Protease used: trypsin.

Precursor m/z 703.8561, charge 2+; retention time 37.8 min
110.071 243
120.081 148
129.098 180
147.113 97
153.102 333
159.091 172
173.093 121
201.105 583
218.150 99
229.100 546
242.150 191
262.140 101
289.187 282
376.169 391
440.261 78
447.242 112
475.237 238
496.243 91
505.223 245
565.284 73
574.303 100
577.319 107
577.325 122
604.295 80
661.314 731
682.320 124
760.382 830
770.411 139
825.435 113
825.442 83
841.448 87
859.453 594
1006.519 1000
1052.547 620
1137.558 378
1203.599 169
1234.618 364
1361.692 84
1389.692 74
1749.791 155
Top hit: TAPMFVVGVNEDK (secure, 99%)
PTMs: none; Formula: C62H99N15O20S; Monoisotopic mass: 1405.6912 Da; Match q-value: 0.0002; Precursor neutral mass: 1405.698 Da
Fragment ions: y9 (1006.519); y7 (760.382); y6 (661.314); y8 (859.453); internal PM-CO (201.105); internal PM (229.100); internal PMF (376.169); y10 (1137.558); y11 (1234.618); y4 (505.223); internal PMFV (475.237); a3 (242.150); imm. F (120.081); b2 (173.093); y2 (262.140); internal PMFVV (574.303); y1 (147.113); y8-H2O (841.448); y5 (604.295)